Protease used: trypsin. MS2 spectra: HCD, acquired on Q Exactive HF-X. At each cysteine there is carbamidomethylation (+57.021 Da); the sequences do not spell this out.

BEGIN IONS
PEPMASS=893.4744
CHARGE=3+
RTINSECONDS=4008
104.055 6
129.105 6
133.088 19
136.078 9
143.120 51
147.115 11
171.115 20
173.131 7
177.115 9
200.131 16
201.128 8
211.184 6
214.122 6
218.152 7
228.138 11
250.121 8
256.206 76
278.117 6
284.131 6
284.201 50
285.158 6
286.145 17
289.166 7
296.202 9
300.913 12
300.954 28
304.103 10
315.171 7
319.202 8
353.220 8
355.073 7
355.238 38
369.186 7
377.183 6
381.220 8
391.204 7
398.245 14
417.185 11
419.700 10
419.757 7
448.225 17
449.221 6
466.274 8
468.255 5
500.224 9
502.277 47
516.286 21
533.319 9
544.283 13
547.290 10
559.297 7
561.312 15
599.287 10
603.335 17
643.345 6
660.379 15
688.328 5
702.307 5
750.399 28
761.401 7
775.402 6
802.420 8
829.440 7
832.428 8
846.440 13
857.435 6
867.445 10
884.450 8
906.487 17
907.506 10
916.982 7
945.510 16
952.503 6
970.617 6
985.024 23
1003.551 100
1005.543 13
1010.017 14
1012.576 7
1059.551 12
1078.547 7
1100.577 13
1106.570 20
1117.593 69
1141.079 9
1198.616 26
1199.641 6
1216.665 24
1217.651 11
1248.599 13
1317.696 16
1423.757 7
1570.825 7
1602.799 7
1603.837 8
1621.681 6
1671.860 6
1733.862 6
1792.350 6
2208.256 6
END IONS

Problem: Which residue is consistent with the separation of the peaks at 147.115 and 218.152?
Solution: That is a gap of 71.037, so it matches alanine (A) (residue mass 71.037).

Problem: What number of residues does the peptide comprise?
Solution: Residue count: 25.

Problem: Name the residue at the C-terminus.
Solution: K, that is, lysine.

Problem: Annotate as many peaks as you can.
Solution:
immonium M	104.055
y1-H2O+	129.105
immonium Y	136.078
a2+	143.120
y1+	147.115
b2+	171.115
y2-NH3+	201.128
internal VN	214.122
y2+	218.152
internal LN	228.138
internal NY-CO	250.121
a3+	256.206
internal NY	278.117
b3+	284.201
internal GLN	285.158
internal VDA	286.145
internal TVN	315.171
y3+	319.202
internal NYV	377.183
b4-NH3+	381.220
internal LNY	391.204
b4+	398.245
internal DAVM	417.185
internal GLNY	448.225
y4+	466.274
y9++	502.277
b5-NH3+	544.283
y10++	559.297
b5+	561.312
y5+	603.335
b6-NH3+	643.345
b6+	660.379
y6+	750.399
b7+	775.402
y7-NH3+	832.428
b8+	846.440
y16++	867.445
y8+	906.487
y17++	916.982
b9+	945.510
y18++	952.503
y9+	1003.551
y19++	1010.017
y20++	1059.551
y10-NH3+	1100.577
y10+	1117.593
y21++	1141.079
y11-NH3+	1199.641
y11+	1216.665
b12+	1248.599
y12+	1317.696
y16+	1733.862

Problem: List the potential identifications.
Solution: LGLNYVDAVMGDLTVNPGVFHFTAK (prob. 99%)

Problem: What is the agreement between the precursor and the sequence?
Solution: Taking 893.4597 as the calculated m/z, the error equals +16.4 ppm.

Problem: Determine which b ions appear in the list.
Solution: b2, b3, b4, b5, b6, b7, b8, b9 and b12.

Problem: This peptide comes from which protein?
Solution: Dipeptidase PepV (CKN69_13110, A0A2R8A2F6, Carnobacterium divergens), residues 315 to 339.